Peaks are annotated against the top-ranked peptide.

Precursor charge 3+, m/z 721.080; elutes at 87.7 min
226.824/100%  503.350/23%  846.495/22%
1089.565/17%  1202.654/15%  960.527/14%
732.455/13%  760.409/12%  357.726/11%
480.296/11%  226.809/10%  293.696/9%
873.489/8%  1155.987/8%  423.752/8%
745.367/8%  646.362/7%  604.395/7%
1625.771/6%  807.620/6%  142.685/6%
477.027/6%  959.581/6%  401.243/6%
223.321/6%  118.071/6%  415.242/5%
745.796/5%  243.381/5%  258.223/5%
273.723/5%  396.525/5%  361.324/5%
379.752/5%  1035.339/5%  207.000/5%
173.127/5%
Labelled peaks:
y5+ 646.362
y6+ +N 760.409
y7+ +L 873.489
y8+ +S 960.527
y9+ +E 1089.565
y10+ +L 1202.654
b2+ +[TMTpro]-VV 503.350
b3+ +T 604.395
b4+ +Q 732.455
b5+ +N 846.495
b6+ +L 959.581
Assignment: [TMTpro]-VVTQNLLESLNPQFVR (prob. 99%)
Modifications: a TMTpro tag on the N-terminus
Monoisotopic mass: 2160.2227 Da
Intensity explained: 36%
Backbone bonds with an ion: 10 of 15
Measured neutral mass: 2160.218 Da
Residues whose order the peaks leave open: V1-V2, P12-R16

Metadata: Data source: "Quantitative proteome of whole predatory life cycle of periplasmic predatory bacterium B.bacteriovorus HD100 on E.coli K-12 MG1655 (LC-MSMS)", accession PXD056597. The sample was taken from Bdellovibrio bacteriovorus HD100. Sample conditions: strain: HD100 and K-12 MG1655; material: cell pellet; genotype: wild type; medium: Ca/HEPES buffer. Digestion enzyme: trypsin. Recorded on Orbitrap Fusion Lumos.